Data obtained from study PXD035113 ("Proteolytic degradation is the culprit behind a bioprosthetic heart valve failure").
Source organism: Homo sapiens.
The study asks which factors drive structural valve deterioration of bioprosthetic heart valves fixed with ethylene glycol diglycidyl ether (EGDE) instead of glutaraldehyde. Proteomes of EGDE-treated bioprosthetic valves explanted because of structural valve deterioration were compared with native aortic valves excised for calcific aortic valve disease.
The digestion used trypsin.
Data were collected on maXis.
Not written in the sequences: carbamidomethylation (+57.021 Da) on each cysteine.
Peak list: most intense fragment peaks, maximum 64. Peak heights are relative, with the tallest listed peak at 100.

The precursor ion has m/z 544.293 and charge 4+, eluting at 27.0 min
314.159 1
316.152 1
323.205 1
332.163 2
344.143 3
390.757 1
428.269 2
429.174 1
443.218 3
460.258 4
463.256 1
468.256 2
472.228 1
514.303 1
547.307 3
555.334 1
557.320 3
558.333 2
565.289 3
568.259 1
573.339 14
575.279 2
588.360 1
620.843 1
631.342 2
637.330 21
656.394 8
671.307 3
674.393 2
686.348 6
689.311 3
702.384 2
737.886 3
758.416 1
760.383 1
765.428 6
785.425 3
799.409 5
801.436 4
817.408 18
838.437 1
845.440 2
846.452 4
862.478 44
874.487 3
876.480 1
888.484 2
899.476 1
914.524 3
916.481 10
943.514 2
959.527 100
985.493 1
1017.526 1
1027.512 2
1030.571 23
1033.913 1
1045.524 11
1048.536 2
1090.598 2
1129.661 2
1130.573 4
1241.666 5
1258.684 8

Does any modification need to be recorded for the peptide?
No.

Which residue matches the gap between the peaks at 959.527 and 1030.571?
Delta = 71.044; match: alanine (A) (residue mass 71.037).

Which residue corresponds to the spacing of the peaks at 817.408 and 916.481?
A residue mass of 99.068, that of valine (V), matches the observed gap of 99.073.

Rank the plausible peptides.
KPFSIEDVEVAPPKAYEVR, high

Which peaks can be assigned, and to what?
* 959.527 = y8
* 862.478 = y7
* 1030.571 = y9
* 637.330 = y5
* 817.408 = b7
* 573.339 = b5
* 1045.524 = b9
* 916.481 = b8
* 1258.684 = y11
* 765.428 = y6
* 686.348 = int(PPKAYE)
* 1241.666 = y11-NH3
* 799.409 = b7-H2O
* 460.258 = b4
* 443.218 = int(DVEV)
* 689.311 = int(PFSIED)
* 1027.512 = b9-H2O
* 888.484 = a8
* 674.393 = a6
* 702.384 = b6
* 332.163 = int(PFS)
* 1017.526 = a9
* 555.334 = b5-H2O
* 620.843 = y11-H2O^2

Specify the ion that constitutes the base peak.
The ion observed at m/z 959.527 is y8. It represents the last 8 residues (PPKAYEVR), charge 1+.